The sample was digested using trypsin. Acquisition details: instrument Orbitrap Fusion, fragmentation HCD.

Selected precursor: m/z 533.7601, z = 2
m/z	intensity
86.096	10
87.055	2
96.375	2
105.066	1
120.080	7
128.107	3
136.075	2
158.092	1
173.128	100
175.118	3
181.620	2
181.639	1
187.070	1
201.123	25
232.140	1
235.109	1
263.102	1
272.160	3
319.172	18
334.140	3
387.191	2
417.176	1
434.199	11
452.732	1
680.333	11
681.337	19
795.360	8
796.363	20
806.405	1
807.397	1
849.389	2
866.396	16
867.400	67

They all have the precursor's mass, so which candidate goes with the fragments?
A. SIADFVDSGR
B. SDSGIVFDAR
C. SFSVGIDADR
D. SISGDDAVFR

A. Matched b and y ions per candidate: 10 for A, 1 for B, 2 for C and 3 for D.

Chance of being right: 99%
Fragment ions:
- 175.118: y1
- 232.140: y2
- 319.172: y3
- 434.199: y4
- 680.333: y6
- 795.360: y7
- 866.396: y8
- 201.123: b2
- 272.160: b3
- 387.191: b4
- 158.092: y1-NH3
- 417.176: y4-NH3
- 173.128: a2
- 187.070: internal AD
- 235.109: internal DF-CO
- 263.102: internal DF
- 334.140: internal ADF
- 86.096: immonium L/I
- 120.080: immonium F